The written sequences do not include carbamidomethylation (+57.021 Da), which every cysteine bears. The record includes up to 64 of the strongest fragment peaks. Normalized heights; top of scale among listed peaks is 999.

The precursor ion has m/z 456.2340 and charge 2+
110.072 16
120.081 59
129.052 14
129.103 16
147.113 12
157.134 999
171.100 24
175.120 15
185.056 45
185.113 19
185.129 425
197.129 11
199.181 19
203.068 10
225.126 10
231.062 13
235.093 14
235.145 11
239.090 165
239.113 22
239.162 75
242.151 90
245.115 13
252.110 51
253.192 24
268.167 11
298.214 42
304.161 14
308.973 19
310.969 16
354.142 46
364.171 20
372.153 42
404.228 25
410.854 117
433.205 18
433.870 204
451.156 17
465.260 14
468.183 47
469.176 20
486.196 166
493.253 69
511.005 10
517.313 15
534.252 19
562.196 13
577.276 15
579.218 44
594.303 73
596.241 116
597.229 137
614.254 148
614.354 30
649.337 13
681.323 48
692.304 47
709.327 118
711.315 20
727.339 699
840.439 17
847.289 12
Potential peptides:
1. AILQNHTD, probability 0.99
Theoretical neutral mass: 910.4508 Da | Error: +2.9 ppm | Explained intensity: 70% | Bonds covered: 5 of 7 | Protein match: Histone-arginine methyltransferase CARM1 (CARM1, Q86X55) | Species: Homo sapiens | Observed mass: 910.453 Da
Assignments:
  110.072 Imm-H
  157.134 a2
  185.129 b2
  235.093 y2
  239.113 int. HT
  242.151 int. LQ
  252.110 int. NH
  298.214 b3
  354.142 y3-H2O
  364.171 y6(2+)
  372.153 y3
  468.183 y4-H2O
  486.196 y4
  493.253 int. LQNH
  596.241 y5-H2O
  597.229 y5-NH3
  614.254 y5
  709.327 y6-H2O
  727.339 y6

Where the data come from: The sample was taken from Homo sapiens. Tandem mass spectra were obtained by HCD.